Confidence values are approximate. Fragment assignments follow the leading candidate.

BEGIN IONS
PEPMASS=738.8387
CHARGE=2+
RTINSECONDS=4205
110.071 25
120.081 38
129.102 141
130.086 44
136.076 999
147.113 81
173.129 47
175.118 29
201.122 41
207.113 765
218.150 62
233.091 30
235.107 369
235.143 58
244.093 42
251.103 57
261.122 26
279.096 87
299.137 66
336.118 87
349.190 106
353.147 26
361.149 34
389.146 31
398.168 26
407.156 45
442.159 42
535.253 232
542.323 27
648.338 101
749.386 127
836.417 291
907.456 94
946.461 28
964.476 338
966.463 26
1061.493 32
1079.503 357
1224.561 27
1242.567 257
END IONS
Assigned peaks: y1-H2O+ = 129.102; y1-NH3+ = 130.086; immonium Y = 136.076; y1+ = 147.113; y2-NH3+ = 201.122; a2+ = 207.113; y2+ = 218.150; b2+ = 235.107; int(DGA) = 244.093; int(YD-CO) = 251.103; int(YD) = 279.096; int(YDG) = 336.118; y3+ = 349.190; int(GEMA) = 389.146; b3+ = 398.168; int(YDGA) = 407.156; int(YYD) = 442.159; y5+ = 535.253; y6+ = 648.338; y7+ = 749.386; y8+ = 836.417; y9+ = 907.456; y10-H2O+ = 946.461; y10+ = 964.476; y11-H2O+ = 1061.493; y11+ = 1079.503; y12-H2O+ = 1224.561; y12+ = 1242.567
Proposed sequence: AYYDGASTIGEMAK
ID confidence: firm, 99%
Molecular formula: C64H97N15O23S | Mass error: +1.8 ppm | Intensity explained: 92% | Cleavages seen: 11 of 13 | Observed mass: 1475.663 Da

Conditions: The digestion used trypsin.